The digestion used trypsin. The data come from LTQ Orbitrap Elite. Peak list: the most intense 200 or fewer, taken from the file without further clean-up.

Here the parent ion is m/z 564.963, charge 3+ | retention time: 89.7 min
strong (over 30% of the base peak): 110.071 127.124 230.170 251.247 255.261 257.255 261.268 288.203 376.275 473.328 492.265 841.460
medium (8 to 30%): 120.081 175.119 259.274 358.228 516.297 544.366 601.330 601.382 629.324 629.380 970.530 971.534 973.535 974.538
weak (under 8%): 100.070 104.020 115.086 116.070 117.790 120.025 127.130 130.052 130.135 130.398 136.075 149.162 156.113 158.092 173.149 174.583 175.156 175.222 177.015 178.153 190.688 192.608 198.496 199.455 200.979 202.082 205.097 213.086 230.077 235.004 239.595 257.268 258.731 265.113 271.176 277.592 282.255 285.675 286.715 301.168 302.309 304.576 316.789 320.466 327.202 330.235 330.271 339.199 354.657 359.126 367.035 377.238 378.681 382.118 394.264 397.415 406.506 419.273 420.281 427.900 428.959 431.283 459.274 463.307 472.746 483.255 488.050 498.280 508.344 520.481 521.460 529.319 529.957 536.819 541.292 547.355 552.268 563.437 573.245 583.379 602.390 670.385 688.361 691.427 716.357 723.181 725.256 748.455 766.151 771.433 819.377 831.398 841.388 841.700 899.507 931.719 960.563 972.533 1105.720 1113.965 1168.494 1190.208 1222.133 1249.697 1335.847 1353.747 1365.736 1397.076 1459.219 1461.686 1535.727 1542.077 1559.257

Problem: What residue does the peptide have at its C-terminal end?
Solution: Lysine (K)

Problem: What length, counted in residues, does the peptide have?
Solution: 11 amino acid residues.

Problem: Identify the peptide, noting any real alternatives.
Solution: (tmt)-FDHSNDGFAPK(tmt)
ID confidence: very strong

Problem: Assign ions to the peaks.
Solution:
* 473.328 = y2
* 492.265 = b2
* 127.124 = tag reporter
* 110.071 = immonium H
* 230.170 = tag ion
* 376.275 = y1
* 120.081 = immonium F
* 544.366 = y3
* 629.324 = b3
* 601.330 = a3
* 748.455 = y5
* 716.357 = b4
* 127.130 = tag reporter
* 377.238 = b1
* 130.135 = tag reporter
* 691.427 = y4
* 688.361 = a4
Probable second peptide in the scan: (tmt)-QTGIPDLR/2 at m/z 564.83, with y1 175.119, y2 288.203, b2 459.274, b3 516.297, b4 629.380, y6 670.385, y7 771.433, b6 841.460